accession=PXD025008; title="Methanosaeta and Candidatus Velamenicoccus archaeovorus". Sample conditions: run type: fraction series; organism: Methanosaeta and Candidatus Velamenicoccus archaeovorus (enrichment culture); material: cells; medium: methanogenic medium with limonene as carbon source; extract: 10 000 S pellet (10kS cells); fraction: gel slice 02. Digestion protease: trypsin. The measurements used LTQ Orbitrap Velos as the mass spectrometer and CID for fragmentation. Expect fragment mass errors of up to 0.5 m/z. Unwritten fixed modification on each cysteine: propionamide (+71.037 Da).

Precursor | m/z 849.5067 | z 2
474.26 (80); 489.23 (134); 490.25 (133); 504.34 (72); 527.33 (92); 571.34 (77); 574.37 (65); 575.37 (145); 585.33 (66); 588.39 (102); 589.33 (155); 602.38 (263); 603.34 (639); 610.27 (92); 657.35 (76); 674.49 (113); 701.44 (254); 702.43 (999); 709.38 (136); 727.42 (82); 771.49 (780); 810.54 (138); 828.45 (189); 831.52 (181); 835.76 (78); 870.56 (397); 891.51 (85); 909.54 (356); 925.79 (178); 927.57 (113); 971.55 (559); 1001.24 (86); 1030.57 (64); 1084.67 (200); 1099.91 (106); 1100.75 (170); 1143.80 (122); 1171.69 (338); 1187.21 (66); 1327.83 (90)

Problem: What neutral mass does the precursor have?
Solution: By the relation M = (m/z − 1.00728) × 2, M is 1696.999 Da.

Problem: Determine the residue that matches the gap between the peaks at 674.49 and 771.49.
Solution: Gap: 97.00 | Match: proline (P) | Residue mass: 97.05

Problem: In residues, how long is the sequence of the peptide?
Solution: Peptide length = 17 residues.

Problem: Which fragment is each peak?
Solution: y4 = 474.26 | y6 +TV = 674.49 | y7 +P = 771.49 | y8 +V = 870.56 | y9 +T = 971.55 | y10 +L = 1084.67 | y11 +S = 1171.69 | y13 +GV = 1327.83 | b6 = 527.33 | b8 +SL = 727.42 | b9 +T = 828.45 | b10 +V = 927.57 | y6-NH3 = 657.35 | b8-H2O = 709.38 | b9-H2O = 810.54 | b10-H2O = 909.54

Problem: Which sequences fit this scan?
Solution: {"TAVVGVSLTVPTVDVIK": "secure, 99%"}

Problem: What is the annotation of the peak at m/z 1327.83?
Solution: Peak m/z 1327.83 -> y13: the last 13 residues (GVSLTVPTVDVIK), charge 1+.